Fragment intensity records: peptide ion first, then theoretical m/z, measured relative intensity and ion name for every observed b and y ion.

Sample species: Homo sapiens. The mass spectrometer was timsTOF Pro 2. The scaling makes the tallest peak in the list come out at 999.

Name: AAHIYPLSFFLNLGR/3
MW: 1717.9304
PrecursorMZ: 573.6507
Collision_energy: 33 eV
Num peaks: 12
393.22 548 b4
459.27 180 y4
556.29 516 b5
572.35 999 y5
653.34 754 b6
719.42 831 y6
720.41 464 y12(2+)
766.42 419 b7
853.46 264 b8
866.49 316 y7
953.52 361 y8
1000.53 458 b9

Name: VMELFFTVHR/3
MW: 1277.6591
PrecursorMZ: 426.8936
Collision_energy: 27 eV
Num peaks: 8
360.16 311 b3
411.25 485 y3
460.26 353 y7(2+)
512.29 391 y4
659.36 999 y5
806.43 391 y6
919.51 217 y7
1048.56 335 y8

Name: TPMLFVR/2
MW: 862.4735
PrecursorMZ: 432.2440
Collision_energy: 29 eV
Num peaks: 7
274.19 377 y2
330.15 327 b3
421.26 288 y3
443.23 172 b4
534.34 999 y4
665.38 715 y5
762.43 453 y6

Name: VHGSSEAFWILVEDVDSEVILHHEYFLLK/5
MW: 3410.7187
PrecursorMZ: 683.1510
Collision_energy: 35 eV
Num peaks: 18
299.14 682 b6(2+)
373.28 541 y3
468.22 524 b5
475.26 733 y7(2+)
597.26 558 b6
614.31 774 b11(2+)
663.85 899 b12(2+)
668.30 416 b7
683.41 500 y5
770.93 999 y12(2+)
814.45 724 y13(2+)
815.37 824 b8
871.96 907 y14(2+)
949.51 591 y7
979.01 958 y16(2+)
1001.45 391 b9
1043.53 916 y17(2+)
1149.60 400 y19(2+)

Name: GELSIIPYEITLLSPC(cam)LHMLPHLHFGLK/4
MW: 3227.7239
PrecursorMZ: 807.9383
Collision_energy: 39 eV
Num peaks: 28
300.16 703 b3
387.19 777 b4
474.77 903 y8(2+)
500.27 133 b5
601.35 681 y5
613.36 622 b6
665.37 474 y11(2+)
714.43 526 y6
801.92 644 y13(2+)
850.45 659 y14(2+)
851.49 577 y7
873.47 777 b8
893.97 829 y15(2+)
948.54 481 y8
950.51 444 y16(2+)
1002.51 304 b9
1007.05 999 y17(2+)
1057.57 570 y18(2+)
1114.12 444 y19(2+)
1115.60 400 b10
1178.64 718 y20(2+)
1192.67 400 y10
1216.65 563 b11
1260.17 718 y21(2+)
1308.70 733 y22(2+)
1314.70 444 b23(2+)
1329.73 407 b12
1442.81 192 y12